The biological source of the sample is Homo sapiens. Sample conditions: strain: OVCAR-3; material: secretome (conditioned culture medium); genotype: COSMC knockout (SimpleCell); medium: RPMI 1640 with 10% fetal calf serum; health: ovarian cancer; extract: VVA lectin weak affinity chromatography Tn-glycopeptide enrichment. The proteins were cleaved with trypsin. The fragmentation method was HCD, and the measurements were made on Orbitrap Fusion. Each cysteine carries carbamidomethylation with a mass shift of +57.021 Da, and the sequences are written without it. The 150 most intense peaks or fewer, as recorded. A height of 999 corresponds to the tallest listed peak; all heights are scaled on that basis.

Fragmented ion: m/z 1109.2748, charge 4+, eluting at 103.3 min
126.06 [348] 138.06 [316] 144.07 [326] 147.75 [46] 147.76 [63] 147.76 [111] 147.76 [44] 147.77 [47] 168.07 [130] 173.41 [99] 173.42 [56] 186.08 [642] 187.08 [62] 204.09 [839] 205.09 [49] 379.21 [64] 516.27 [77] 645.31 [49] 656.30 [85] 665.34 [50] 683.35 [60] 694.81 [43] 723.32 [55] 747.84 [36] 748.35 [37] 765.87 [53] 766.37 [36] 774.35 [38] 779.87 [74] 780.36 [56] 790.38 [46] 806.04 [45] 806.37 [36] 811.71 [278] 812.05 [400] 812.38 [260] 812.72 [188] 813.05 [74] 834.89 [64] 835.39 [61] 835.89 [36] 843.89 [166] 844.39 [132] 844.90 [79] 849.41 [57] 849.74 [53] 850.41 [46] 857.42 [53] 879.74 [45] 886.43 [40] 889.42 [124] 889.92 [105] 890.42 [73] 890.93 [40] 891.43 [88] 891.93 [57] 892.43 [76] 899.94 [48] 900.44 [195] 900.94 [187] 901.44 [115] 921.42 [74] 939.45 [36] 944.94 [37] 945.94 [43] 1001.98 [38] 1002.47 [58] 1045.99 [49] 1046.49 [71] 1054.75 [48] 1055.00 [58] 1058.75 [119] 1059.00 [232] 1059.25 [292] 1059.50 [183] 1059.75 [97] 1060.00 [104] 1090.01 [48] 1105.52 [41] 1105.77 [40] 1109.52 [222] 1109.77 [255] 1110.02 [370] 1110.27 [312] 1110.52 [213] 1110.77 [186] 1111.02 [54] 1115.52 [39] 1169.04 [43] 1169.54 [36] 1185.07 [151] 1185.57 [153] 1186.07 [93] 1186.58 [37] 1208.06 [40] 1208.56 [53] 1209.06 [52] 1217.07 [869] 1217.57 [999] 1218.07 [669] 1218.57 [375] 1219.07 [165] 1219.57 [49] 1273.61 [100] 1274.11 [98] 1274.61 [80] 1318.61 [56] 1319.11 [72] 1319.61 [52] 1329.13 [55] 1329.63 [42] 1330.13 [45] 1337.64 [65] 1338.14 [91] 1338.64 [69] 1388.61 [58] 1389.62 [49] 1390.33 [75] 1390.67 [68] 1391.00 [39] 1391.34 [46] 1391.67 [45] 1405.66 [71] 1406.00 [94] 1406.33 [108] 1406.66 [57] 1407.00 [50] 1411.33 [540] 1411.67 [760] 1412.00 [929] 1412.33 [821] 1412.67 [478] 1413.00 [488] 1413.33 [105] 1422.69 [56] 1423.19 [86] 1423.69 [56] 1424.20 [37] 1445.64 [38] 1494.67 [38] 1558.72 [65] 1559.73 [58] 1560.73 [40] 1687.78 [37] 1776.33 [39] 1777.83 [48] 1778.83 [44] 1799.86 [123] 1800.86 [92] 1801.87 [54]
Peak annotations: {"379.21": "y3 +GFR", "516.27": "y4 +H", "645.31": "y5 +E", "774.35": "y6 +E", "921.42": "y7 +F", "1494.67": "y12", "747.84": "y12++", "1777.83": "y15 +PSV", "889.42": "y15++", "1045.99": "y18++ +GQQ", "1217.07": "y22++", "811.71": "y22+++", "849.41": "y23+++ +L", "1337.64": "y24++ +Q", "1422.69": "y26++ +GI", "1059.75": "y37++++", "683.35": "b6", "1115.52": "b10", "944.94": "b16++", "1329.13": "b24++", "857.42": "y15-CH4SO++", "1185.07": "y22-CH4SO++", "1208.06": "y22-H2O++", "665.34": "b6-H2O", "748.35": "y12++ M+1", "812.05": "y22+++ M+1", "812.38": "y22+++ M+2", "812.72": "y22+++ M+3", "849.74": "y23+++ M+1", "889.92": "y15++ M+1", "890.42": "y15++ M+2", "890.93": "y15++ M+3", "1046.49": "y18++ M+1", "1060.00": "y37++++ M+1", "1185.57": "y22-CH4SO++ M+1", "1186.07": "y22-CH4SO++ M+2", "1186.58": "y22-CH4SO++ M+3", "1208.56": "y22-H2O++ M+1", "1209.06": "y22-H2O++ M+2", "1217.57": "y22++ M+1", "1218.07": "y22++ M+2", "1218.57": "y22++ M+3", "1329.63": "b24++ M+1", "1330.13": "b24++ M+2", "1338.14": "y24++ M+1", "1338.64": "y24++ M+2", "1423.19": "y26++ M+1", "1423.69": "y26++ M+2", "1424.20": "y26++ M+3", "1778.83": "y15 M+1"}
Leading candidate: TPFVTHPGYDTGN[+203.0794]GIQLPGTSGQQPSVGQQM[+15.9949]IFEEHGFR (65%); alternatively TPFVTHPGYDT[+203.0794]GNGIQLPGTSGQQPSVGQQM[+15.9949]IFEEHGFR (20%)
Organism: Homo sapiens | Observed mass: 4433.070 Da